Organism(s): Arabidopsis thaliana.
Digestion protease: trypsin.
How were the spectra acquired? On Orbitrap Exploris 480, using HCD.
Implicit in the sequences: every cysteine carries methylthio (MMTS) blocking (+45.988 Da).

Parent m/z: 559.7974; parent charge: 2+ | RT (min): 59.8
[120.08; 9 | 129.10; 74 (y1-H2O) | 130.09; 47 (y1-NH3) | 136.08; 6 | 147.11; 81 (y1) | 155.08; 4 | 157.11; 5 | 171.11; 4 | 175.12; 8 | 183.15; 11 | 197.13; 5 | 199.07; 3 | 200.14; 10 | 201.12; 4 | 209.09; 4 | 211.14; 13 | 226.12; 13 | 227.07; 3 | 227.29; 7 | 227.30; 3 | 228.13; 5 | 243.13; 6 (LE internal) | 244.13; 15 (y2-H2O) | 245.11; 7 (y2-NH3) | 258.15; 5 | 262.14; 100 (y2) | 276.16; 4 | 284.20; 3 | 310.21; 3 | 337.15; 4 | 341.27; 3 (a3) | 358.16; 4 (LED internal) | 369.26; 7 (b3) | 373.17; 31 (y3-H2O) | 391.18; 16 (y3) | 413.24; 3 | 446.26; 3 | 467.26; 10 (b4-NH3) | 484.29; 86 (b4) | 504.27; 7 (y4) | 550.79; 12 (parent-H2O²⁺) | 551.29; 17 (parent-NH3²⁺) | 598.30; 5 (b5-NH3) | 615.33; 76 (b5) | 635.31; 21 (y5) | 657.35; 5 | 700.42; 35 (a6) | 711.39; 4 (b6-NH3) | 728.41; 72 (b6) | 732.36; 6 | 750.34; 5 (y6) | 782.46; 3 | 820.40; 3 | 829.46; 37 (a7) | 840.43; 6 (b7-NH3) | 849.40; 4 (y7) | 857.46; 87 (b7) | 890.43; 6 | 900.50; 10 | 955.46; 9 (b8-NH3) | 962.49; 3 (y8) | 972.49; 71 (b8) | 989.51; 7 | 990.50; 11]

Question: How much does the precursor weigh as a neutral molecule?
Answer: The value is 1117.580 Da, the product of (m/z − 1.00728) and 2.

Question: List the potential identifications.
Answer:
* RLVDMLEDK 0.99

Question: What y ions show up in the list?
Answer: y1, y2, y3, y4, y5, y6, y7 and y8.